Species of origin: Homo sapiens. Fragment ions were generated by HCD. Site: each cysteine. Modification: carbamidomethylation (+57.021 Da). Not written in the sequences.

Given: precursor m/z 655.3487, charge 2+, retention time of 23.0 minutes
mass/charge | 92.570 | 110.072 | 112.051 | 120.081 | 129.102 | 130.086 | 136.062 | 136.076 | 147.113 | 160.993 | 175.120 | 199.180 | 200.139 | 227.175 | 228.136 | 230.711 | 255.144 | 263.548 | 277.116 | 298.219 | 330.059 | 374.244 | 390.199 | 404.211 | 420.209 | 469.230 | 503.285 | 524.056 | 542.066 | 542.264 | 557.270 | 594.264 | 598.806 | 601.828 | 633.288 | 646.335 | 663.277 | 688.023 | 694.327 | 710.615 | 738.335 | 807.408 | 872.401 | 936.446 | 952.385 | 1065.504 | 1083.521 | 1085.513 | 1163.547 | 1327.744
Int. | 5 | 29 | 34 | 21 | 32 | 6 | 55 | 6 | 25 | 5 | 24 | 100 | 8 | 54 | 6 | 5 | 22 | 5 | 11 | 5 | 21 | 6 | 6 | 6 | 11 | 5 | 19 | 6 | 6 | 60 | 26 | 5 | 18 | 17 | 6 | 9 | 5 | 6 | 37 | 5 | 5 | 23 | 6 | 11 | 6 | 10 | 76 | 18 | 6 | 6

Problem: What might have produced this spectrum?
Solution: LIFEIHHSGEK (99%)

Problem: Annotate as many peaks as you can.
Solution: y1+ 147.113; y4+ 420.209; y5+ 557.270; y6+ 694.327; y7+ 807.408; y7++ 404.211; y8+ 936.446; y9+ 1083.521; y9++ 542.264; y10++ 598.806; b2+ 227.175; b3+ 374.244; b4+ 503.285; y1-H2O+ 129.102; y1-NH3+ 130.086; y9-H2O+ 1065.504; a2+ 199.180; parent-H2O++ 646.335; FE internal 277.116; IFE internal 390.199; immonium H 110.072; immonium F 120.081

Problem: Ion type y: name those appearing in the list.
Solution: y1, y4, y5, y6, y7, y8, y9 and y10.

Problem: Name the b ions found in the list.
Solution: b2, b3 and b4.